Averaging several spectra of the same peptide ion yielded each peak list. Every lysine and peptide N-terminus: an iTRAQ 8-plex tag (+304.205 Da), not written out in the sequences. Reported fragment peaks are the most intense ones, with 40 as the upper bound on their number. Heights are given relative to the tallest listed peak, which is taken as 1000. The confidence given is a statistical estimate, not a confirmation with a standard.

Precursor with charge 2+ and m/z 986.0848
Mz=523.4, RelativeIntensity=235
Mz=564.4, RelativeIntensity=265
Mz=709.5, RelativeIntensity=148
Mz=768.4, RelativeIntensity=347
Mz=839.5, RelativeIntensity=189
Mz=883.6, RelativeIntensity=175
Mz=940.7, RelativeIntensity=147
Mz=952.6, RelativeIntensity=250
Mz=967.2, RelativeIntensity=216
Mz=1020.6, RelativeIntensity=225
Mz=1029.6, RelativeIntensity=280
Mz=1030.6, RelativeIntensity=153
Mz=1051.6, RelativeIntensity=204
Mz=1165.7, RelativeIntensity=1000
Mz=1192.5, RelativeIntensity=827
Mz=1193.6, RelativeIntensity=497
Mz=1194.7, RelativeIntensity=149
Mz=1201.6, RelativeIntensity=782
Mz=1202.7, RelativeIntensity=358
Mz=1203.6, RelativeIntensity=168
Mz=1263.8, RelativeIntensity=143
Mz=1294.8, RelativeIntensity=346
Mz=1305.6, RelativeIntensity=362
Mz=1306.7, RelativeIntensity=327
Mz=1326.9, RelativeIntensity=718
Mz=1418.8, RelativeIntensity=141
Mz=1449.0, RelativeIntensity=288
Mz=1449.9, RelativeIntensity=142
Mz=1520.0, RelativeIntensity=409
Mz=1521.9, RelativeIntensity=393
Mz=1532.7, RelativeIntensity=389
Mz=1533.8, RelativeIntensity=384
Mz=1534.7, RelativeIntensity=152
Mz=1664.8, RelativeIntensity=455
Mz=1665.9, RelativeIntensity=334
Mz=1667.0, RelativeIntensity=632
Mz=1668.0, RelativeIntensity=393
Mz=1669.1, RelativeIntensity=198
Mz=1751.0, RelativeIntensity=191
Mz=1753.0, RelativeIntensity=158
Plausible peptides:
1. FASVEIVDEIIK | secure, 99%
PTMs: only the fixed ones
Calculated mass: 1970.1550 Da
Share of listed intensity explained: 23%
From protein: Serine--tRNA ligase, cytoplasmic (At5g27470, Q39230)
Organism: Arabidopsis thaliana
Order not fixed by the main ion series: S3-V4, E5-I6, V7-D8, I11-K12
Explained peaks: 523.4 -> b2; 564.4 -> y2; 709.5 -> b4; 1020.6 -> y6; 1165.7 -> b8; 1294.8 -> b9; 1449.0 -> y10; 1449.9 -> y10 13C; 1520.0 -> y11

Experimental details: The analysed material came from Arabidopsis thaliana. The method of fragmentation was CID. Fragment m/z values are accurate only to about 0.5.